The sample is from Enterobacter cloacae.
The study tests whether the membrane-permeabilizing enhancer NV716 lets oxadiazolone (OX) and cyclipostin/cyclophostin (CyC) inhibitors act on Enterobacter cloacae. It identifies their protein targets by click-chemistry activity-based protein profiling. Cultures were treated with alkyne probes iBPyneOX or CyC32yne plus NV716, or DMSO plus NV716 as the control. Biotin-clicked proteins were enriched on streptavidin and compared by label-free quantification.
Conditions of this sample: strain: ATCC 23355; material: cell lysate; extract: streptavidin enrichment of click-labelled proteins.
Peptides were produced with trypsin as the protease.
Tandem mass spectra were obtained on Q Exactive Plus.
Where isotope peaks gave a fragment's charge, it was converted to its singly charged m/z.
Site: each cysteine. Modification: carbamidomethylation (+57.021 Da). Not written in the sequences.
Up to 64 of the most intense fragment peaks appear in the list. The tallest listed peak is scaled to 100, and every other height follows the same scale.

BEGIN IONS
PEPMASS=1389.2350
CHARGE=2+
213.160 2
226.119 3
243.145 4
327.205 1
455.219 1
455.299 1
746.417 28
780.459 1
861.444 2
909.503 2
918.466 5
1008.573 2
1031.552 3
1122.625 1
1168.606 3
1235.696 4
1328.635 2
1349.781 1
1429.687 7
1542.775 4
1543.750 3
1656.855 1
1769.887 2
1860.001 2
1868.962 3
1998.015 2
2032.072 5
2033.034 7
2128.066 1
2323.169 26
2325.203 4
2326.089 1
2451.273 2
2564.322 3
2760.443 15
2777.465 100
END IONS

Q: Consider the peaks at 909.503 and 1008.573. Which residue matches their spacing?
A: The separation is 99.070, consistent with valine (V) at residue mass 99.068.

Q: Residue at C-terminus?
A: The residue is arginine (R).

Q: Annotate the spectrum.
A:
746.417 y8
861.444 y9 +N[Deamidated]
918.466 y10 +G
1031.552 y11 +L
1168.606 y12 +H
1328.635 y13 +C
1429.687 y14 +T
1542.775 y15 +I
1769.887 y17 +NI
1868.962 y18 +V
1998.015 y19 +E
2323.169 y22 +PVE
2451.273 y23 +K
213.160 b2 +VL
327.205 b3 +N
455.299 b4 +K
780.459 b7 +PVE
909.503 b8 +E
1008.573 b9 +V
1122.625 b10 +N
1235.696 b11 +I
1860.001 b16
2032.072 b18 +GN[Deamidated]
2128.066 b20-H2O
2777.465 precursor
243.145 NK internal

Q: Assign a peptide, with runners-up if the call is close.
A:
  VLNKPVEEVNIITCHLGN[Deamidated]GGSVSAIR, 0.99

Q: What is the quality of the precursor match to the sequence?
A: Since the calculated m/z is 1389.2344, the error works out to +0.5 ppm.

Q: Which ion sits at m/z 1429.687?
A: The ion observed at m/z 1429.687 is y14. It represents the last 14 residues (TCHLGNGGSVSAIR), charge 1+.

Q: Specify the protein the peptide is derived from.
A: Acetate kinase (ackA, A0ABD0BSG2), residues 196 to 221.

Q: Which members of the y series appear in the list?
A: y8, y9, y10, y11, y12, y13, y14, y15, y17, y18, y19, y22 and y23.